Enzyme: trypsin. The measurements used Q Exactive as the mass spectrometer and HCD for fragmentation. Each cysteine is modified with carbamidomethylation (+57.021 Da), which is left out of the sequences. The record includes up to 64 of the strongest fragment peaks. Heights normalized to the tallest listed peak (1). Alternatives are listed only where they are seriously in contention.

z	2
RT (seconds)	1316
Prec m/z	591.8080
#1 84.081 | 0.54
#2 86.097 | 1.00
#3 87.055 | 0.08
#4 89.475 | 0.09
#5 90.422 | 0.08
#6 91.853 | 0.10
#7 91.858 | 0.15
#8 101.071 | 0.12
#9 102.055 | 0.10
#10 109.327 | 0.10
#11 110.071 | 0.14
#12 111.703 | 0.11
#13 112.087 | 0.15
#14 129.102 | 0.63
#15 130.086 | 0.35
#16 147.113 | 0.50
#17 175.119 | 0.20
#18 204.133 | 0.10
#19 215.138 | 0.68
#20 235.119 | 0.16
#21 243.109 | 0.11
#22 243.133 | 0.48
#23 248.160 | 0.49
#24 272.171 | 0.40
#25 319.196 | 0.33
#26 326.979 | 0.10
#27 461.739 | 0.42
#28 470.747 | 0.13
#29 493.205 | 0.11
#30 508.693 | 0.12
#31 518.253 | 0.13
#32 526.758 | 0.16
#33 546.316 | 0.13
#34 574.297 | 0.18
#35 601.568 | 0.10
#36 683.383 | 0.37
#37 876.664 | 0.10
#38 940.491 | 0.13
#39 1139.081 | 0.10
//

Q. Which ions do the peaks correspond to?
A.
y1 +K 147.113
y2 +T 248.160
y3 +A 319.196
y6 +HNI 683.383
y8 +EQ 940.491
y8++ 470.747
b2 +LE 243.133
y1-H2O 129.102
y1-NH3 130.086
y8-H2O++ 461.739
y9-NH3++ 526.758
a2 215.138
imm. K-NH3 84.081
imm. L/I 86.097
imm. N 87.055
imm. Q 101.071
imm. E 102.055
imm. H 110.071

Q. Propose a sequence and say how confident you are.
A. LEEQHNIATK
Estimated confidence: 99%

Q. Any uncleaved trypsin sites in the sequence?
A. None were missed.

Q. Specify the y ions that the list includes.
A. y1, y2, y3, y6 and y8.